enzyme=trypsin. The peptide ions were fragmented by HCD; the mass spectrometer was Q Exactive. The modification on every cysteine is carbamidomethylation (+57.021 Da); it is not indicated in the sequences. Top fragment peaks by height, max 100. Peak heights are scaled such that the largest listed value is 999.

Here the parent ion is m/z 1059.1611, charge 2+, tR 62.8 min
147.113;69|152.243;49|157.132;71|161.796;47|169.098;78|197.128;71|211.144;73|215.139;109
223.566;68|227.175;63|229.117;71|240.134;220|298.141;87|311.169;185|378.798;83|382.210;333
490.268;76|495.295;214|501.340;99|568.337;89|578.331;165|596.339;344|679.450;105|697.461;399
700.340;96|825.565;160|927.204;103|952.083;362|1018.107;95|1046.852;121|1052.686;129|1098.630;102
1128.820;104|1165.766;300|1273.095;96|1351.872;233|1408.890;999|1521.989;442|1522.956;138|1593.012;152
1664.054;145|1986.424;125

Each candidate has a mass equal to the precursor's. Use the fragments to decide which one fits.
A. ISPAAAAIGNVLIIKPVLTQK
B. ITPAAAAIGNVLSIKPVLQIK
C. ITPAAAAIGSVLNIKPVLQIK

Pick C, ITPAAAAIGSVLNIKPVLQIK. Matched fragment ions of the b and y series: 1 for A, 12 for B and 14 for C.

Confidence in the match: secure
Peak assignments: 147.113 is y1, 501.340 is y4, 697.461 is y6, 825.565 is y7, 1052.686 is y9, 1165.766 is y10, 1351.872 is y12, 1408.890 is y13, 1521.989 is y14, 1593.012 is y15, 1664.054 is y16, 952.083 is y19++, 215.139 is b2, 596.339 is b7, 197.128 is b2-H2O, 578.331 is b7-H2O, 169.098 is internal-PA, 240.134 is internal-PAA, 311.169 is internal-PAAA, 382.210 is internal-PAAAA, 495.295 is internal-PAAAAI